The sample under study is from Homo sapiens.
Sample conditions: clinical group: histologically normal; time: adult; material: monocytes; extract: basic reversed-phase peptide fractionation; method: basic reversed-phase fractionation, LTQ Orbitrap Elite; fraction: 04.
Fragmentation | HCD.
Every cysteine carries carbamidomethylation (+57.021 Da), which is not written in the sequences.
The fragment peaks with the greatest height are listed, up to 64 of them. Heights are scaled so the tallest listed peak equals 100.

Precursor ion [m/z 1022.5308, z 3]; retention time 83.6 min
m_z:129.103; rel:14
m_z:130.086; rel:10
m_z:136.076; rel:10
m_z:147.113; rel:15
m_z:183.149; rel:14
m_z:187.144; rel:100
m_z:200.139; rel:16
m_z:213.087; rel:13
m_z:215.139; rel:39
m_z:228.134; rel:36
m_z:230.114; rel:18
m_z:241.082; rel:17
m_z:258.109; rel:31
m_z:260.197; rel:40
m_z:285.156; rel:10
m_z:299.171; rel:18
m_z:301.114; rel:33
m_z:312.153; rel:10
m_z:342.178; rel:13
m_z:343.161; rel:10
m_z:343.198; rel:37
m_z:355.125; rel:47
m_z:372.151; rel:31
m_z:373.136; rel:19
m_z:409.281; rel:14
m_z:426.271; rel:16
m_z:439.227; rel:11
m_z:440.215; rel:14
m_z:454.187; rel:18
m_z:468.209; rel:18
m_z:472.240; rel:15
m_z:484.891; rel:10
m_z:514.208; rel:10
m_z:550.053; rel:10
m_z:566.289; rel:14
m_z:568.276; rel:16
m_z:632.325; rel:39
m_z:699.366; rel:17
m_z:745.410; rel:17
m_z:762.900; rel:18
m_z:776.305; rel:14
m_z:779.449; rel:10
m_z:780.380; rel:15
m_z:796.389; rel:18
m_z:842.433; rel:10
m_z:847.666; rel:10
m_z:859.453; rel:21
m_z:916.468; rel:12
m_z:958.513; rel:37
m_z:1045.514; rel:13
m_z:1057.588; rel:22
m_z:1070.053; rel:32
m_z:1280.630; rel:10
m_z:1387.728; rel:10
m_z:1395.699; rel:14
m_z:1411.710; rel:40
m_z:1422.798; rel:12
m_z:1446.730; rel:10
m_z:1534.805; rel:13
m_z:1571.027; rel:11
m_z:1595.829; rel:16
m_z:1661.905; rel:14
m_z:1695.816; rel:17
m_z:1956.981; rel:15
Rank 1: TIQENLNLALNSASAIGCHVVNIGAEDLK isolated at M+1 - 90%
Modified residues: only the fixed ones | Theoretical neutral mass: 3063.5659 Da | Explained intensity: 65% | Bonds covered: 15 of 28 | From protein: Plastin-2 (LCP1, P13796) | Measured neutral mass: 3064.571 Da (M+1 peak) | Stretches of unproven order: T1-I2, N5-L6, N7-L8, A9-S14, G17-H19, G24-D27
Assigned peaks: 129.103 = y1-18, 130.086 = y1-17, 147.113 = y1, 187.144 = a2, 200.139 = int. NL-28, 215.139 = b2, 228.134 = int. NL, 230.114 = int. ASA, 258.109 = int. QE, 260.197 = y2, 285.156 = int. NIG, 299.171 = int. NLA, 342.178 = int. NLN, 343.198 = b3, 372.151 = int. QEN, 373.136 = int. GAED, 426.271 = int. VVNI, 454.187 = int. GCHV, 472.240 = b4, 568.276 = b5-18, 632.325 = y6, 699.366 = b6, 745.410 = y7, 762.900 = y14^2+, 796.389 = b7-17, 842.433 = y8-17, 859.453 = y8, 958.513 = y9, 1045.514 = b20-17^2+, 1057.588 = y10, 1070.053 = y21^2+, 1411.710 = y13, 1595.829 = y15